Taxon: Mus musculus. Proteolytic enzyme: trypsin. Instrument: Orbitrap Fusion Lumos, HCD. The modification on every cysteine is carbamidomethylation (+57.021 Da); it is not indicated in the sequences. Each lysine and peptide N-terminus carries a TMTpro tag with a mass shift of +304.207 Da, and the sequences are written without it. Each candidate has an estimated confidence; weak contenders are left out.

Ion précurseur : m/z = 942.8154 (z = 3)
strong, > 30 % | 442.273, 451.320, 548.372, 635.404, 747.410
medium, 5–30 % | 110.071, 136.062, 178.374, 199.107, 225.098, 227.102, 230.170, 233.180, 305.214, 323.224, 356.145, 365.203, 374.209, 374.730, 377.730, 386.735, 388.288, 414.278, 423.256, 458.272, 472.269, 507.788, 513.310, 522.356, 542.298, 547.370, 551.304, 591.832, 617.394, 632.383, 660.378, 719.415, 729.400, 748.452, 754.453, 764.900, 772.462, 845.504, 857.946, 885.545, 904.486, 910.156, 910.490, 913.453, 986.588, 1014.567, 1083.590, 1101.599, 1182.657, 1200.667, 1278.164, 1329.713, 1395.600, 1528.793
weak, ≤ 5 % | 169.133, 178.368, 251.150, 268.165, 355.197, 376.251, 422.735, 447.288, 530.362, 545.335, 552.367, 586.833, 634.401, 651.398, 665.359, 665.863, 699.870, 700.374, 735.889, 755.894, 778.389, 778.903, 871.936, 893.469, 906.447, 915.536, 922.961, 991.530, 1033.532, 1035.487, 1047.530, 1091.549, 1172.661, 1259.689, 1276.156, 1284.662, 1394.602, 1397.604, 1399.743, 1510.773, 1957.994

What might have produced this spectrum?
HAFSPVASVES[Phospho]ASGETLHSPK
Est. probability: 0.99

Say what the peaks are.
110.071 imm(H)
225.098 int HS
251.150 int LH
268.165 int PVA
305.214 intact tag
355.197 int SPVA
365.203 b4-18^2
374.209 b4^2
377.730 y4-18^2
386.735 y4^2
414.278 a1
422.735 b5^2
442.273 b1
451.320 y1
472.269 b6^2
507.788 b7^2
513.310 b2
530.362 y2-18
542.298 b8-18^2
548.372 y2
551.304 b8^2
586.833 y8^2
591.832 b9-18^2
617.394 y3-18
632.383 a3
635.404 y3
660.378 b3
665.359 b10^2
665.863 y10^2
699.870 b11-98^2
700.374 y11-98^2
719.415 a4
729.400 b4-18
747.410 b4
754.453 y4-18
764.900 y12-98^2
772.462 y4
778.903 b13-98^2
857.946 y14-98^2
871.936 b15-98^2
885.545 y5
893.469 y15-98^2
910.156 precursor-98^3
910.490 precursor-98^3 M+1
986.588 y6
991.530 y17-98^2
1014.567 b7
1047.530 b18-98^2
1083.590 b8-18
1101.599 b8
1172.661 y8
1182.657 b9-18
1200.667 b9
1259.689 y9
1329.713 b10
1399.743 y11-98
1528.793 y12-98

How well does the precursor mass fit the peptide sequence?
With a calculated m/z of 942.8155, the error comes to -0.1 ppm.

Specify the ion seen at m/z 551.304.
The ion b8^2 accounts for m/z 551.304: the first 8 residues (HAFSPVAS), charge 2+.

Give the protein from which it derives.
Alpha-2-HS-glycoprotein (Ahsg, P29699), residues 302 to 322.